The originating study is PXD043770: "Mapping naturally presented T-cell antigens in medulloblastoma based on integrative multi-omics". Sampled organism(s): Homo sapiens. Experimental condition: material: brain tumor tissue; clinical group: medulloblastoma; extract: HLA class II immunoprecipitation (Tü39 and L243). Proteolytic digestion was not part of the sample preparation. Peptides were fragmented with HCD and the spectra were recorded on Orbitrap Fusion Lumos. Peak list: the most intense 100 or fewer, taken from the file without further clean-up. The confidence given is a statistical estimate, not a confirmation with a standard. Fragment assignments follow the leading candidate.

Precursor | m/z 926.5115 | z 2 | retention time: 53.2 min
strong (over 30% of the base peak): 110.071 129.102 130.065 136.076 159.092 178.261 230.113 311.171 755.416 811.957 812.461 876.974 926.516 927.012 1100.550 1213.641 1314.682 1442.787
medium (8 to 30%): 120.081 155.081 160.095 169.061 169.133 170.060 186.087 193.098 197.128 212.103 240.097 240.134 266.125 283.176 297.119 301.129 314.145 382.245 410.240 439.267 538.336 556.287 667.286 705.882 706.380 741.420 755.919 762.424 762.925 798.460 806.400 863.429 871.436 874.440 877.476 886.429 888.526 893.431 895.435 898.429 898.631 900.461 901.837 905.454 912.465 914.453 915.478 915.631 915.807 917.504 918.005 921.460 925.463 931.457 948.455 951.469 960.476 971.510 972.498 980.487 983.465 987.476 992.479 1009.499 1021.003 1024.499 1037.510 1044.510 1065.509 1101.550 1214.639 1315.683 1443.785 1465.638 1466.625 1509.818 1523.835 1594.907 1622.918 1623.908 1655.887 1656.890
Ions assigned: y3 = 230.113 | y10 = 971.510 | y11 = 1100.550 | y12 = 1213.641 | y13 = 1314.682 | y14 = 1442.787 | y17 = 1655.887 | y18(2+) = 876.974 | b2 = 197.128 | b4 = 311.171 | b5 = 410.240 | b6 = 538.336 | b14(2+) = 705.882 | b15 = 1509.818 | b15(2+) = 755.416 | b16 = 1622.918 | b16(2+) = 811.957 | y3-H2O = 212.103 | y15-H2O = 1523.835 | y15-H2O(2+) = 762.424 | a2 = 169.133 | a4 = 283.176 | a5 = 382.245 | a16 = 1594.907 | prec-H2O(2+) = 917.504 | prec(2+) = 926.516 | int(PGGVK) = 439.267 | b14(2+) M+1 = 706.380 | b15(2+) M+1 = 755.919 | y15-H2O(2+) M+1 = 762.925 | b16(2+) M+1 = 812.461 | y18(2+) M+1 = 877.476 | prec-H2O(2+) M+1 = 918.005 | prec(2+) M+1 = 927.012 | y11 M+1 = 1101.550 | y12 M+1 = 1214.639 | y13 M+1 = 1315.683 | y14 M+1 = 1443.785 | y17 M+1 = 1656.890
Interpretation: VPGGVKTIEANGRMVIPGG, 0.99
Modifications: none
Formula: C80H138N24O24S
Mass error: +2.6 ppm